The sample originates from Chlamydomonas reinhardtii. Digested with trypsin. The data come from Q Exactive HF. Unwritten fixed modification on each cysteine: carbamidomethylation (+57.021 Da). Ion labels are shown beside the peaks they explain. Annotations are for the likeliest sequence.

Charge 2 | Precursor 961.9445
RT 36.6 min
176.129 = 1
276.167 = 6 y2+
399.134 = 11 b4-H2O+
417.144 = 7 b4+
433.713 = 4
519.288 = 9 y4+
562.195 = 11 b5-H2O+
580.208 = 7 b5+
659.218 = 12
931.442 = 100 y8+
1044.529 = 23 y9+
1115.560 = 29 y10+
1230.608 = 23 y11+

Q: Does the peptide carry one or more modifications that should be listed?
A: Yes. To be listed: cyclisation to pyroglutamate on the N-terminus and oxidation on M3.

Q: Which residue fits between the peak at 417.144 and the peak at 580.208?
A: The observed gap, 163.064, agrees with the residue mass of tyrosine (Y), 163.063.

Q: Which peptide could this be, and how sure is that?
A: {"[-17.0265]-QAM[+15.9949]SYIDAIPAEDKDTR": "99%"}

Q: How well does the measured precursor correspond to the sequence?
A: Calculated m/z 961.9437 implies an error of +0.9 ppm.

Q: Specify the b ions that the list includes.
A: b4 and b5.

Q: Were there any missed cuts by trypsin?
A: It contains 1, located after K14.